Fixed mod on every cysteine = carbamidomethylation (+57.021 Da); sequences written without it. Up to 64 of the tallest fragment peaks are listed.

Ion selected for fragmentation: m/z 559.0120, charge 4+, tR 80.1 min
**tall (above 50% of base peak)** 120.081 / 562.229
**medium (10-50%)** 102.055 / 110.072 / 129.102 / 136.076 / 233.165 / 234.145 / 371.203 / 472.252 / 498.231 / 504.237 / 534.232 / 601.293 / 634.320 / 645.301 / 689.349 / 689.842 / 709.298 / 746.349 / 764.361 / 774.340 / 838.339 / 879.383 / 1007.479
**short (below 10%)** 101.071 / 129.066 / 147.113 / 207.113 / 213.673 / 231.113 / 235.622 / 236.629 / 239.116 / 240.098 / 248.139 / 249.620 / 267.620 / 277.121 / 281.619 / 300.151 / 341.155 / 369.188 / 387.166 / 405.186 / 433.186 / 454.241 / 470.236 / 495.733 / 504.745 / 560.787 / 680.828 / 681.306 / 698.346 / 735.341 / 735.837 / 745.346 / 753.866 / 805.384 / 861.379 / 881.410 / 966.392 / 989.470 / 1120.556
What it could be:
* M[+15.9949]REEFEQFIKDYETHSK: 0.99
Modified residues: oxidation on M1
Elemental formula: C98H145N25O33S
Error: +1.4 ppm
Explained intensity: 83%
Protein: Aconitate hydratase B (acnB, A0AAI8QH17)
Species: Helicobacter cinaedi
Measured neutral mass: 2232.019 Da
Peaks accounted for: 101.071: Q immonium | 102.055: E immonium | 110.072: H immonium | 120.081: F immonium | 129.102: y1-H2O | 136.076: Y immonium | 147.113: y1 | 234.145: y2 | 236.629: y4++ | 239.116: internal TH | 281.619: b4++ | 369.188: b3-CH4SO | 371.203: y3 | 433.186: b3 | 454.241: y4-H2O | 472.252: y4 | 495.733: y8-NH3++ | 498.231: b4-CH4SO | 534.232: a4 | 560.787: y9++ | 562.229: b4 | 601.293: y5 | 634.320: y10++ | 645.301: b5-CH4SO | 681.306: a5 | 689.349: y11-H2O++ | 689.842: y11-NH3++ | 698.346: y11++ | 709.298: b5 | 735.341: b11++ | 735.837: b11++ isotope | 746.349: y6-H2O | 753.866: y12-H2O++ | 764.361: y6 | 774.340: b6-CH4SO | 838.339: b6 | 861.379: y7-H2O | 879.383: y7 | 966.392: b7 | 989.470: y8-H2O | 1007.479: y8 | 1120.556: y9

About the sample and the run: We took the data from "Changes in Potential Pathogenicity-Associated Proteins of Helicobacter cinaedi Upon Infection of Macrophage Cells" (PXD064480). Species of origin: Helicobacter cinaedi CCUG 18818 = ATCC BAA-847. Sample details: strain: ATCC BAA-847. Proteins were proteolysed with trypsin. The peptides were measured on Q Exactive HF.